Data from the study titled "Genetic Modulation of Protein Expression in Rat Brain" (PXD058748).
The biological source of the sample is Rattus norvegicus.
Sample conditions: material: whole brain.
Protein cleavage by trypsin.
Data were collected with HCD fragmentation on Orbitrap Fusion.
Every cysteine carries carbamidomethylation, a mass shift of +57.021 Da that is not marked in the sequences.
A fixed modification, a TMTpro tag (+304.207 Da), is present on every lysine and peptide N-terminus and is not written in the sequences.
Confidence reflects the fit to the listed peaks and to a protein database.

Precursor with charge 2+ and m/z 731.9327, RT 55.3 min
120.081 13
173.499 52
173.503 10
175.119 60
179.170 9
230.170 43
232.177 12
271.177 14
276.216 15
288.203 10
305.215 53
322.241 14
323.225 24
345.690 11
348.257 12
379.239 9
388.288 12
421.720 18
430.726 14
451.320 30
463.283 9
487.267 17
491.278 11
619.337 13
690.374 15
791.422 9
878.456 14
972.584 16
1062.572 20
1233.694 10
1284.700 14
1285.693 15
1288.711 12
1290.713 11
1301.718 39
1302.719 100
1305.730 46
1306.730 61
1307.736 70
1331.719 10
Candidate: GEQATSLAILR
Estimated confidence: 99%
Elemental formula: C57[13C]7H112N16[15N]2O20; Calculated monoisotopic mass: 1461.8476 Da; Intensity explained: 26%; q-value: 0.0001; Observed mass: 1461.851 Da; Residues the ladder does not order: G1-E2, L7-A8
Matched peaks: y1+ at 175.12, y2-NH3+ at 271.18, y2+ at 288.20, intact tag at 305.22, a2+ at 463.28, b2+ at 491.28, b3+ at 619.34, b4+ at 690.37, b5+ at 791.42, b6+ at 878.46, y9+ at 972.58, b8+ at 1062.57